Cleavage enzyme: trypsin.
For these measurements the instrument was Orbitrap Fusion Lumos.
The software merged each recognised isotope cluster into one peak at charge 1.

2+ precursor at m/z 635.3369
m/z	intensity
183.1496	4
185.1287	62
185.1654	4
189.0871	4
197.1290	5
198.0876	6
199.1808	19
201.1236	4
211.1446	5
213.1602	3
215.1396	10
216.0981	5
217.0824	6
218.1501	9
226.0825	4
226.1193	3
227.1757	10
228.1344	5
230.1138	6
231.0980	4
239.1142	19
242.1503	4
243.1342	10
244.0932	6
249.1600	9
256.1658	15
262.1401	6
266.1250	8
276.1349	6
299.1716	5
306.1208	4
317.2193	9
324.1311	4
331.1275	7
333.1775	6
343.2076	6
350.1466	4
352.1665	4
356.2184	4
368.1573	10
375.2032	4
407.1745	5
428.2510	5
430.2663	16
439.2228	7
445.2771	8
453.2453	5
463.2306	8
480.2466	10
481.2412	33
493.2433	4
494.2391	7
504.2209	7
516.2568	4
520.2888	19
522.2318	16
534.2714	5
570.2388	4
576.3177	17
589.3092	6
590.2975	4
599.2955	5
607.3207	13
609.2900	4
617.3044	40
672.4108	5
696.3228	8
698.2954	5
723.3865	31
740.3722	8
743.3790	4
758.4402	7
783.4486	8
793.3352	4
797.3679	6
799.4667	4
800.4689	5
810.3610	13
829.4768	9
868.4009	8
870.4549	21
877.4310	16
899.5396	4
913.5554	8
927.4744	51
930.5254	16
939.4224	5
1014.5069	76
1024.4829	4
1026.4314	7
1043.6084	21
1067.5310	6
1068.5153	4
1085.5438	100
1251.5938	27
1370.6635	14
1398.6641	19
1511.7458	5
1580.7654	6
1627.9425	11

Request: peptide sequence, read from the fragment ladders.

In neutral form, the 2+ precursor at m/z 635.3369 has a mass of 1268.659 Da.

The y ions, taken from the C-terminus, build up from water plus a proton (19.018):
y2 218.1501: +199.1323 = a gap that could be A + K
y3 317.2193: +99.0692 = V
y4 445.2771: +128.0578 = Q
y5 576.3177: +131.0406 = M
y6 723.3865: +147.0688 = F
y7 870.4549: +147.0684 = F
y8 927.4744: +57.0195 = G
y9 1014.5069: +87.0325 = S
y10 1085.5438: +71.0369 = A
End of the y ladder to MH+: 184.12 = a gap that could be A + L/I

Start at 1.007 (a proton) and follow the b series from the N-terminus:
b2 185.1287: +184.1214 = a gap that could be A + L/I
b3 256.1658: +71.0371 = A

Combined: {184.1214}ASGFFMQV{199.1323}. These steps give only the mass of each gap.

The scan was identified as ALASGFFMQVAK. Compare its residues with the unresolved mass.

184.1214: AL, 184.121 by calculation
199.1323: AK, 199.132 by calculation
The peptide's calculated mass is 1268.659 Da.

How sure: confident
Fragment matches:
185.1287,b2+
198.0876,int. ASG-H2O
201.1236,y2-NH3+
216.0981,int. ASG
218.1501,y2+
256.1658,b3+
299.1716,int. QVA
317.2193,y3+
352.1665,int. GFF
407.1745,int. FMQ
428.2510,y4-NH3+
445.2771,y4+
534.2714,y10-H2O++
576.3177,y5+
723.3865,y6+
870.4549,y7+
927.4744,y8+
1014.5069,y9+
1067.5310,y10-H2O+
1068.5153,y10-NH3+
1085.5438,y10+